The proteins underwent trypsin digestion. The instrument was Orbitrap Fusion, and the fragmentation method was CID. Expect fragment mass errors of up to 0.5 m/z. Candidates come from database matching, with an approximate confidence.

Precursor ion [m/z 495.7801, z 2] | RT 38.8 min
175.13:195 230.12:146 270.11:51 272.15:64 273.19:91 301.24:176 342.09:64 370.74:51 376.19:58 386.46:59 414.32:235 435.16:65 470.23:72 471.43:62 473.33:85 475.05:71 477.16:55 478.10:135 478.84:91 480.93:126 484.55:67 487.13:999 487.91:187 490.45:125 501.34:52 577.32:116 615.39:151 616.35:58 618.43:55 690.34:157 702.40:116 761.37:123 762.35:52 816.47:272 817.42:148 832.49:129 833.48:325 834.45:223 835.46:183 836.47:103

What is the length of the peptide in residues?
The peptide has 7 residues.

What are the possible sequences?
[+229.1629]-ALSNSNR [firm]

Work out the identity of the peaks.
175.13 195 y1
230.12 146 unassigned
270.11 51 unassigned
272.15 64 y2-NH3
273.19 91 a1
301.24 176 b1
342.09 64 unassigned
370.74 51 unassigned
376.19 58 y3
386.46 59 a2
414.32 235 b2
435.16 65 unassigned
470.23 72 unassigned
471.43 62 unassigned
473.33 85 a3
475.05 71 unassigned
477.16 55 unassigned
478.10 135 unassigned
478.84 91 unassigned
480.93 126 unassigned
484.55 67 unassigned
487.13 999 precursor-H2O++
487.91 187 unassigned
490.45 125 unassigned
501.34 52 b3
577.32 116 y5
615.39 151 b4
616.35 58 b4 M+1
618.43 55 unassigned
690.34 157 y6
702.40 116 b5
761.37 123 unassigned
762.35 52 unassigned
816.47 272 b6
817.42 148 b6 M+1
832.49 129 unassigned
833.48 325 unassigned
834.45 223 unassigned
835.46 183 unassigned
836.47 103 unassigned

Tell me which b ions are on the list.
b1, b2, b3, b4, b5 and b6.

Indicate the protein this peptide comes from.
Serine/threonine-protein kinase MRCK beta (CDC42BPB, Q9Y5S2), residues 477 to 483.